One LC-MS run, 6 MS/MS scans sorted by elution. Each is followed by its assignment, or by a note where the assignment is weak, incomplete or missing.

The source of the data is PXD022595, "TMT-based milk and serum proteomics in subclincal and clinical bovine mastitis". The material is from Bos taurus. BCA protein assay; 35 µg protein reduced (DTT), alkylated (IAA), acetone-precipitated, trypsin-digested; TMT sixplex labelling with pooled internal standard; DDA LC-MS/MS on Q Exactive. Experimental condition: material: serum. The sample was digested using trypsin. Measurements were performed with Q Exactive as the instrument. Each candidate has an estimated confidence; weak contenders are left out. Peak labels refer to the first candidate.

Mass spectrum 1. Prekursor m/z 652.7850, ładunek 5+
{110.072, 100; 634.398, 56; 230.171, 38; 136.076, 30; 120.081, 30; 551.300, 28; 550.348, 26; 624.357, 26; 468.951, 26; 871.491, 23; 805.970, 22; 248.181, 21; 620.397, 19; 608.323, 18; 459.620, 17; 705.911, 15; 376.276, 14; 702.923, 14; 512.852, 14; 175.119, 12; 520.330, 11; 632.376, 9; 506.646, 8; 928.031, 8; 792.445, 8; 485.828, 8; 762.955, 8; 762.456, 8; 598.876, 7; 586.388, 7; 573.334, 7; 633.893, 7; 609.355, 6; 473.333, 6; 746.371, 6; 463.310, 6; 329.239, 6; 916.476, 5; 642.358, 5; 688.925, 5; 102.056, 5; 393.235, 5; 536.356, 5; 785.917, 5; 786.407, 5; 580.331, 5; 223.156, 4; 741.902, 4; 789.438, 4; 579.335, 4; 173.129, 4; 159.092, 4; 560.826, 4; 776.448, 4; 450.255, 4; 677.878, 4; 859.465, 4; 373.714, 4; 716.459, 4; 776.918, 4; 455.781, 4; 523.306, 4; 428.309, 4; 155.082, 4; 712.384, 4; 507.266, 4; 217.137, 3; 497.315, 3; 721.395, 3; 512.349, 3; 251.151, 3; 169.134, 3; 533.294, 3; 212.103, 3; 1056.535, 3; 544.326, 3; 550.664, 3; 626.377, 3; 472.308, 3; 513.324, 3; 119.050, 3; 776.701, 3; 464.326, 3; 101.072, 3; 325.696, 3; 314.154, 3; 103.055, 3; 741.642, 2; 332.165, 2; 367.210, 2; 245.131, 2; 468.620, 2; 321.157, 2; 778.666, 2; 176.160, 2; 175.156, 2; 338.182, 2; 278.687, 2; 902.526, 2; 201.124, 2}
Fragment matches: y1 +R 175.119 | y2 +Y 338.182 | y6 792.445 | y9++ +GGK[TMT6plex] 632.376 | y10++ +F 705.911 | y11++ +L 762.456 | y12++ +S 805.970 | y13++ +M 871.491 | y14++ +L 928.031 | b1 +[TMT6plex]-V 329.239 | b2 +V 428.309 | b5++ +QGK[TMT6plex] 485.828 | b6++ +E 550.348 | b7++ +P 598.876 | b8++ +A 634.398 | b9++ +H 702.923 | b9+++ 468.951 | b10+++ +L 506.646 | b12+++ +MS 579.335 | y2-NH3 321.157 | internal SL-CO 173.129 | internal SL 201.124 | internal LM-CO 217.137 | internal HL-CO 223.156 | internal LM 245.131 | internal HL 251.151 | internal LMS-H2O 314.154 | internal LMS 332.165 | internal GGK[TMT6plex] 472.308 | internal GK[TMT6plex]E 544.326 | imm. Q 101.072 | imm. E 102.056 | imm. H 110.072 | imm. F 120.081 | imm. Y 136.076 | intact tag 230.171 | y11++ isotope 762.955
Peptide call: [TMT6plex]-VVQGK[TMT6plex]EPAHLMSLFGGK[TMT6plex]PMIIYR with an M+1 precursor, probability 99%
Theoretical neutral mass: 3257.8753 Da | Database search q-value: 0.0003 | Precursor neutral mass: 3258.889 Da (M+1 peak) | Order not fixed by the main ion series: Q3-K5, G15-K17, P18-I21

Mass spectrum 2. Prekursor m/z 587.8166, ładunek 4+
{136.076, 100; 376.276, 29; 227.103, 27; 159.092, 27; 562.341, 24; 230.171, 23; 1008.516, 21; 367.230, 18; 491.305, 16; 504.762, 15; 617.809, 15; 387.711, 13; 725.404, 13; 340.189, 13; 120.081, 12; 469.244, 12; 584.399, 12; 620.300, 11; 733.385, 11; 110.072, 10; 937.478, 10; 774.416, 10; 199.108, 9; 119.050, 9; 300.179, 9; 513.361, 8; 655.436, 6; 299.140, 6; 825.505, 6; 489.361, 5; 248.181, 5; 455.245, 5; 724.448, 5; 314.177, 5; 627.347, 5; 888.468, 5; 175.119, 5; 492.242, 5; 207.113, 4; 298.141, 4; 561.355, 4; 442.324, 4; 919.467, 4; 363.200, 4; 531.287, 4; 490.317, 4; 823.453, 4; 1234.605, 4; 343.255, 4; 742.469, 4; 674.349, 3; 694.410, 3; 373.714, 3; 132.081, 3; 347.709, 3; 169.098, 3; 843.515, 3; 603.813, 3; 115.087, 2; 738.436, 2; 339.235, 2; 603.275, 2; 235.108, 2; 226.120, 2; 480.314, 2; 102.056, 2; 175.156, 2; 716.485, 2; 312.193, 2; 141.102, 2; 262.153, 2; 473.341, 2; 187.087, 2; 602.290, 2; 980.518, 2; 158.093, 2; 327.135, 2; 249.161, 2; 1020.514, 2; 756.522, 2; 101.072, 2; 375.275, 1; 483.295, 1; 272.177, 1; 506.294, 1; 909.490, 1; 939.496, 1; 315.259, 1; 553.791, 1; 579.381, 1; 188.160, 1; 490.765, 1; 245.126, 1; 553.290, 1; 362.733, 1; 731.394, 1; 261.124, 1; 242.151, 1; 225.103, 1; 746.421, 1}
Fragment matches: y1 +K[TMT6plex] 376.276 | y2 +N[Deamidated] 491.305 | y3 +A 562.341 | y4 +Y 725.404 | y5 +Y 888.468 | b1 +[TMT6plex]-H 367.230 | b3 +PY 627.347 | b3++ 314.177 | b4 +F 774.416 | b4++ 387.711 | b5 +Y 937.478 | b5++ 469.244 | b6 +A 1008.516 | b6++ 504.762 | b7++ +P 553.290 | b8 +E 1234.605 | b8++ 617.809 | b9++ +L 674.349 | b5-H2O 919.467 | a1 339.235 | a4 746.421 | a6 980.518 | internal AP-CO 141.102 | internal AP 169.098 | internal PE-CO 199.108 | internal YA-CO 207.113 | internal PE 227.103 | internal YA 235.108 | internal PY 261.124 | internal APE 298.141 | internal YY-CO 299.140 | internal YY 327.135 | internal PEL 340.189 | imm. E 102.056 | imm. H 110.072 | imm. F 120.081 | imm. Y 136.076 | intact tag 230.171 | b7++ isotope 553.791
Peptide call: [TMT6plex]-HPYFYAPELLYYAN[Deamidated]K[TMT6plex], probability 99%
Theoretical neutral mass: 2347.2295 Da | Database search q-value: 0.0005 | Precursor neutral mass: 2347.237 Da | Order not fixed by the main ion series: P2-Y3

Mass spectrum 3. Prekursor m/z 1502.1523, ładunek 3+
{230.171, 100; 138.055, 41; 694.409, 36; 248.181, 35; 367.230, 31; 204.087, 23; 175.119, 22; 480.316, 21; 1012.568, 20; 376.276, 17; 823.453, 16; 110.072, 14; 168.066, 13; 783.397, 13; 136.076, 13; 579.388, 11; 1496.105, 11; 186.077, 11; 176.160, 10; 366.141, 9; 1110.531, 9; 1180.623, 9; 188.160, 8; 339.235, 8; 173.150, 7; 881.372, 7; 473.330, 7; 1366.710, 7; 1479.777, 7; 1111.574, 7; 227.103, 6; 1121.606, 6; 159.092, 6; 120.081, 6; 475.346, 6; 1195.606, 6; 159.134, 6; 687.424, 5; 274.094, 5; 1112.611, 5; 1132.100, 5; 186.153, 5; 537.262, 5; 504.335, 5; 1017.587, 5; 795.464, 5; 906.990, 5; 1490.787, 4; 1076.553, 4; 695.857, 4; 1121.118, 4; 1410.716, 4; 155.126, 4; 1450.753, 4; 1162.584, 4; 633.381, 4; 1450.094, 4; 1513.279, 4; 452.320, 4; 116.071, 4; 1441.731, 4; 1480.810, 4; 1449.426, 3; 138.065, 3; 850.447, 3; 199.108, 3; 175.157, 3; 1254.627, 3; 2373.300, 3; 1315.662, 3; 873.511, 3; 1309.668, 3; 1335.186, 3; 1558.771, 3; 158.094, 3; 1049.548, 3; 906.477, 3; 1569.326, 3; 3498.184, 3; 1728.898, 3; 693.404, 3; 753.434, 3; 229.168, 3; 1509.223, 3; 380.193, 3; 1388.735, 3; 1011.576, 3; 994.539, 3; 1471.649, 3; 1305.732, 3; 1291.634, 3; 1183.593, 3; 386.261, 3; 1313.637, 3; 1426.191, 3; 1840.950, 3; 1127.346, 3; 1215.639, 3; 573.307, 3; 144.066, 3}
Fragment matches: y1 +R 175.119 | y9 1017.587 | y11 +EY 1309.668 | y12 +G 1366.710 | y13 +L 1479.777 | y17++ 1121.118 | y20++ +NC[Carbamidomethyl]D 1315.662 | y27++ 1840.950 | b1 +[TMT6plex]-H 367.230 | b2 +L 480.316 | b3 +V 579.388 | b4 +D 694.409 | b5 +E 823.453 | b8 +PQN 1162.584 | b11++ +LIK[TMT6plex] 873.511 | b15++ 1132.100 | b20++ 1569.326 | y1-NH3 158.094 | y17-NH3++ 1112.611 | a1 339.235 | a2 452.320 | prec-NH3+++ 1496.105 | imm. H 110.072 | imm. F 120.081 | imm. Y 136.076 | intact tag 230.171
Peptide call: [TMT6plex]-HLVDEPQNLIK[TMT6plex]QNC[Carbamidomethyl]DQFEK[TMT6plex]LGEYGFQNALIVR with an M+1 precursor, probability 90%
Theoretical neutral mass: 4502.3989 Da | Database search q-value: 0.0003 | Precursor neutral mass: 4503.435 Da (M+1 peak) | Order not fixed by the main ion series: P6-N8, L9-K11, N13-D15, Q16-K19, E22-Y23, G24-V31

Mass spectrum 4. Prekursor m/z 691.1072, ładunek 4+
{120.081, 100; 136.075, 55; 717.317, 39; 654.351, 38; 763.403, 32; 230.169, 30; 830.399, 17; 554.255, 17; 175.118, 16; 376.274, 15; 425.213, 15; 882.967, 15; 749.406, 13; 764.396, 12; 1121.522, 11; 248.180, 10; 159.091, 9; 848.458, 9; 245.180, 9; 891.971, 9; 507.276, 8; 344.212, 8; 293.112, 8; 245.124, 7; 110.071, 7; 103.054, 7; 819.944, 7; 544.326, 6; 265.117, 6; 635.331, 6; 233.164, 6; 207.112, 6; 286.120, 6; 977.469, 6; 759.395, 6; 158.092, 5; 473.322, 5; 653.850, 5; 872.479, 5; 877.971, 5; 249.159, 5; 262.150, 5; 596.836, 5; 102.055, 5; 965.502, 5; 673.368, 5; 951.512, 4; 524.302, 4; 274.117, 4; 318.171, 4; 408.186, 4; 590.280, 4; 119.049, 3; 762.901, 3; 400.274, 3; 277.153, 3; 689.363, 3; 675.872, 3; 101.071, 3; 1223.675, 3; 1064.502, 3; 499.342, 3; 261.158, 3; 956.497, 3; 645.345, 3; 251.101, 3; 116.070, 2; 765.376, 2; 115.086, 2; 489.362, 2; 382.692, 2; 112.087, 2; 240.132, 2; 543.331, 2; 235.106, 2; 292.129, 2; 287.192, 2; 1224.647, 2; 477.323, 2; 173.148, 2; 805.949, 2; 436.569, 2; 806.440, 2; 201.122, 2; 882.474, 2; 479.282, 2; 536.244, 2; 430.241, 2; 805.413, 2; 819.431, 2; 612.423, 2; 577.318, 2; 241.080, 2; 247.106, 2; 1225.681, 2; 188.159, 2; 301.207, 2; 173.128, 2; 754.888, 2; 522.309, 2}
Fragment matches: y1 +R 175.118 | y2 +S 262.150 | y3 +Y 425.213 | y4 +E 554.255 | y5 +Y 717.317 | y6 +L 830.399 | y7 +F 977.469 | y8 +S 1064.502 | y9 +G 1121.522 | b1 +[TMT6plex]-N 344.212 | b2 +Y 507.276 | b3 +Q 635.331 | b6++ +EAK[TMT6plex] 596.836 | b7++ +D 654.351 | b9++ +AF 763.403 | b10++ +L 819.944 | b11++ +G 848.458 | b12++ +S 891.971 | b13++ +F 965.502 | y1-NH3 158.092 | y2-NH3 245.124 | y3-NH3 408.186 | y4-H2O 536.244 | b7-H2O++ 645.345 | b9-NH3++ 754.888 | b12-H2O++ 882.967 | b13-H2O++ 956.497 | a2 479.282 | internal SF-CO 207.112 | internal FL-CO 233.164 | internal SF 235.106 | internal LY-CO 249.159 | internal YS 251.101 | internal FL 261.158 | internal YE-CO 265.117 | internal LY 277.153 | internal YQ 292.129 | internal YE 293.112 | internal AK[TMT6plex]D 544.326 | internal EAK[TMT6plex]D 673.368 | imm. Q 101.071 | imm. E 102.055 | imm. R-NH3 112.087 | imm. F 120.081 | imm. Y 136.075 | intact tag 230.169
Peptide call: [TMT6plex]-NYQEAK[TMT6plex]DAFLGSFLYEYSR with an M+2 precursor, probability 99%
Theoretical neutral mass: 2758.4008 Da | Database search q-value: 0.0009 | Precursor neutral mass: 2760.400 Da (M+2 peak) | Order not fixed by the main ion series: E4-K6, A8-F9

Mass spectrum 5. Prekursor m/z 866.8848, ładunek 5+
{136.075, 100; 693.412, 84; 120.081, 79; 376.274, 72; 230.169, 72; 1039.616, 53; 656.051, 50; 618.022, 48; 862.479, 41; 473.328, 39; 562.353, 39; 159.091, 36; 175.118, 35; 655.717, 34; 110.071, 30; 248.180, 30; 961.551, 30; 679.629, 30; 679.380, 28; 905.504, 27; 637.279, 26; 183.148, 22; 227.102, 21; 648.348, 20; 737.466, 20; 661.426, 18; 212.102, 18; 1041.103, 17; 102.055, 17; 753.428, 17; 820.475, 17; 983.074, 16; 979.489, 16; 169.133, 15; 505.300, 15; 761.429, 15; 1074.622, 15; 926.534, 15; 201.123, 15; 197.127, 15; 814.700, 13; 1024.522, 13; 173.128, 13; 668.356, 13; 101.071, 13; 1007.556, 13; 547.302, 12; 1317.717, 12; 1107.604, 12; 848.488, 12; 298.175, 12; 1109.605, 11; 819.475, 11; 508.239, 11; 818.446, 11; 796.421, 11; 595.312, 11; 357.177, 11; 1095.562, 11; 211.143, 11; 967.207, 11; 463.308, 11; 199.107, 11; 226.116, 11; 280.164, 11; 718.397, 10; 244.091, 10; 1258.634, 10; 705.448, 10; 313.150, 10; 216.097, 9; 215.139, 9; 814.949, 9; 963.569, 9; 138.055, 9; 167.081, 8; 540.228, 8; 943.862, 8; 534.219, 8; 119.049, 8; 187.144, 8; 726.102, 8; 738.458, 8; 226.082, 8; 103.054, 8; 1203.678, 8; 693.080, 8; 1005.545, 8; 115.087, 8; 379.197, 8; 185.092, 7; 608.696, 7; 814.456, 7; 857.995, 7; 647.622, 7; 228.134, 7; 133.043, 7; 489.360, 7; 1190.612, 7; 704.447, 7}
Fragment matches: y1 +R 175.118 | y4 +C[Carbamidomethyl]LV 547.302 | y5 +T 648.348 | y6 +L 761.429 | y7 +T 862.479 | y8 +V 961.551 | y9 +L 1074.622 | y10 +E 1203.678 | y11 +N 1317.717 | b11++ 857.995 | b12++ +H 926.534 | b12+++ 618.022 | b13++ +L 983.074 | b13+++ 655.717 | b14++ +L 1039.616 | b14+++ 693.412 | b18+++ 819.475 | b20+++ +EE 905.504 | internal LNE 357.177 | internal PPPS 379.197 | internal PPPSE 508.239 | internal PPSEE 540.228 | internal PPPSEE 637.279 | imm. Q 101.071 | imm. E 102.055 | imm. H 110.071 | imm. F 120.081 | imm. C(cam) 133.043 | intact tag 230.169 | b13+++ isotope 656.051
Peptide call: [TMT6plex]-K[TMT6plex]DLGNTFRPQVHLLPPPSEELALNELVTLTC[Carbamidomethyl]LVR with an M+2 precursor, probability 80%; else [TMT6plex]-K[TMT6plex]DLGNTFRPQVHLLPPPSEELALN[Deamidated]ELVTLTC[Carbamidomethyl]LVR with an M+1 precursor, probability 5%
The extra dalton could be deamidation or an isotope peak.
Precursor neutral mass: 4329.388 Da (M+2 peak)

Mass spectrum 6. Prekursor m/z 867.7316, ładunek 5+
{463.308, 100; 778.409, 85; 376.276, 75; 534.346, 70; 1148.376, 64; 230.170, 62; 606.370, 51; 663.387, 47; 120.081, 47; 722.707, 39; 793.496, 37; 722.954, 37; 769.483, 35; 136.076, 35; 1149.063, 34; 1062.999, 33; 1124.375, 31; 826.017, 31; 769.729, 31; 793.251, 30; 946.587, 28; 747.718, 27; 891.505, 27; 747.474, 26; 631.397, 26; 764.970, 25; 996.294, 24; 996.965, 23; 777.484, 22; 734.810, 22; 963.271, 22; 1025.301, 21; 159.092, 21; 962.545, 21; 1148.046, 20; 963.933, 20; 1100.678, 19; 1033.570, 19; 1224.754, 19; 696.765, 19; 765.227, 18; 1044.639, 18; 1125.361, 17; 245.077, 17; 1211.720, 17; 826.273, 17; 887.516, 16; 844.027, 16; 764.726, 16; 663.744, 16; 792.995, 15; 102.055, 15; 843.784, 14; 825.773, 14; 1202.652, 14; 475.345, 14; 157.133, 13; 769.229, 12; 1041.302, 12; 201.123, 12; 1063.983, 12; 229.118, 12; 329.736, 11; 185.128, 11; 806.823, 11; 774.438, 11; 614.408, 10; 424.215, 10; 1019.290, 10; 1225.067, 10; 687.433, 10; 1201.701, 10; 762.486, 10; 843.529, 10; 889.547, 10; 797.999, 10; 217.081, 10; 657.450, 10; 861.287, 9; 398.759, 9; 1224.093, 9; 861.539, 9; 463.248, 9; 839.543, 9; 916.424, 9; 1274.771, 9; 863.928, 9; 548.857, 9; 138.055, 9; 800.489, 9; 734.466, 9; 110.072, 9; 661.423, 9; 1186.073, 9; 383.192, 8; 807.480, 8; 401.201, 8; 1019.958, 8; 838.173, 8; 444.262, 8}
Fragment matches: y1 +K[TMT6plex] 376.276 | y2 +S 463.308 | y3 +A 534.346 | y4 +E 663.387 | y5 +D 778.409 | y6 +I 891.505 | y7 +A 962.545 | y8 +A 1033.570 | y25+++ 1041.302 | b2++ +[TMT6plex]-AK[TMT6plex] 329.736 | b6++ 548.857 | b7 +D 1211.720 | b7++ 606.370 | b13++ 946.587 | b13+++ 631.397 | b14+++ +P 663.744 | b15++ +V 1044.639 | b15+++ 696.765 | b16+++ +L 734.466 | b17+++ +E 777.484 | b20+++ +SLK[TMT6plex] 963.271 | b21+++ +V 996.294 | b22+++ +S 1025.301 | b23+++ +I 1062.999 | b24+++ +L 1100.678 | b25+++ +A 1124.375 | b26+++ +A 1148.046 | b28+++ +ID 1224.093 | prec-NH3^5 863.928 | internal LA-CO 157.133 | internal LA 185.128 | internal SL 201.123 | internal ES 217.081 | internal DL 229.118 | internal ED 245.077 | internal SLK[TMT6plex]V 657.450 | imm. E 102.055 | intact tag 230.170 | b26+++ isotope 1148.376
Peptide call: [TMT6plex]-AK[TMT6plex]PVLEDLRQGLLPVLESLK[TMT6plex]VSILAAIDEASK[TMT6plex] with an M+2 precursor, probability 98%
Theoretical neutral mass: 4331.6219 Da | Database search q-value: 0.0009 | Precursor neutral mass: 4333.622 Da (M+2 peak) | Order not fixed by the main ion series: A1-K2, P3-E6, L8-L13, S18-K20